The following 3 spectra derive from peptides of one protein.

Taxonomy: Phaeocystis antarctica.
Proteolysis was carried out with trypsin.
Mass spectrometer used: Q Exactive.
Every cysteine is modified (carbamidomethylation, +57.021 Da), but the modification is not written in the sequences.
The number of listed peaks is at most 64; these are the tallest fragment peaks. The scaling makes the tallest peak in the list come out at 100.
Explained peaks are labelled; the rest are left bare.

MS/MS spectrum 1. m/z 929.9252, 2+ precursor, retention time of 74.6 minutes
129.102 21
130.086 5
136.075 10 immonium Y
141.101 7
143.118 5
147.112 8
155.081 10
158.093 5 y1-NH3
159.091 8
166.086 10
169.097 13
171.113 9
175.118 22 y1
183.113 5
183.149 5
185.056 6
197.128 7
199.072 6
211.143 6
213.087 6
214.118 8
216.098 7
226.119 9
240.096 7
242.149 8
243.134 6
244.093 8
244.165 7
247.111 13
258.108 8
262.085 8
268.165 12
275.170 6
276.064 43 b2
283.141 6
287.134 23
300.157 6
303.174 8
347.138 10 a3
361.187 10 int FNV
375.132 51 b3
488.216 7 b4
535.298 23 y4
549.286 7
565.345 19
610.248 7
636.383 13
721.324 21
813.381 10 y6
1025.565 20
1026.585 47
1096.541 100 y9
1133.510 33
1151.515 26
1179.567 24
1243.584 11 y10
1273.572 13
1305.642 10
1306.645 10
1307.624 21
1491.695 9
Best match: CDVLQM(ox)PSVYDFNVR
P(correct): 0.99

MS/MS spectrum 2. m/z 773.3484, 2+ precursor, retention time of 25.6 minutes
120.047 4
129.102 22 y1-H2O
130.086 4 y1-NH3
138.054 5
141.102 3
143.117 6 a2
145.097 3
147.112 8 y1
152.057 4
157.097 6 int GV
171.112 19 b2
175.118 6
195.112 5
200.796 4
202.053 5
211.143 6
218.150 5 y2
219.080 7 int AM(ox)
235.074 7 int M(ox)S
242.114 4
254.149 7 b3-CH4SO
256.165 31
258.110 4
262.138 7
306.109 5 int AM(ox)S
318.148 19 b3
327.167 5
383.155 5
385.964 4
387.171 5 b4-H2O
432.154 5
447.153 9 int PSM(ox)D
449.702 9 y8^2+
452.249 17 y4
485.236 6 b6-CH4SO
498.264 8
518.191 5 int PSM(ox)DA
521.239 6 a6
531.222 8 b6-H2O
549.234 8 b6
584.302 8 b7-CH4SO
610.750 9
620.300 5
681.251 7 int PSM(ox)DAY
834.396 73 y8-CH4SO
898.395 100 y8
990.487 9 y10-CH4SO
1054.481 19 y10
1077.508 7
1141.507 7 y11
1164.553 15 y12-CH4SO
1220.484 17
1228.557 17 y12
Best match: VAM(ox)SSGVPSM(ox)DAYAK
P(correct): 0.99

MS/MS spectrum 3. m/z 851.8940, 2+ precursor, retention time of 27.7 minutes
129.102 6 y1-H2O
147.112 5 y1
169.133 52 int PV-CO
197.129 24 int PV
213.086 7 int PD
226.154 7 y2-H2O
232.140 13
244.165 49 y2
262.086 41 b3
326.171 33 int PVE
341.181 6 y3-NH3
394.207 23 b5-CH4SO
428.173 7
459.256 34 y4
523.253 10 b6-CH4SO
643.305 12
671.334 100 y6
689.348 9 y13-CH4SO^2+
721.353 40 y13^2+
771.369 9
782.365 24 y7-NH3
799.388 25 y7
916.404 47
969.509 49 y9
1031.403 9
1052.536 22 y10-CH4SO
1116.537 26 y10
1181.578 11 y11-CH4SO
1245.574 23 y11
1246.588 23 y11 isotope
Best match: GGM(ox)PVEM(ox)GIQPDTNPK
P(correct): 0.99

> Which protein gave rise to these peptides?
Uncharacterized protein (PANT1444_LOCUS6534, A0A7S0EF01).

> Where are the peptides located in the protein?
VAMSSGVPSMDAYAK (475-489), GGMPVEMGIQPDTNPK (499-514), CDVLQMPSVYDFNVR (556-570).

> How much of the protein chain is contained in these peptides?
46 of 1226 residues, which is 4%.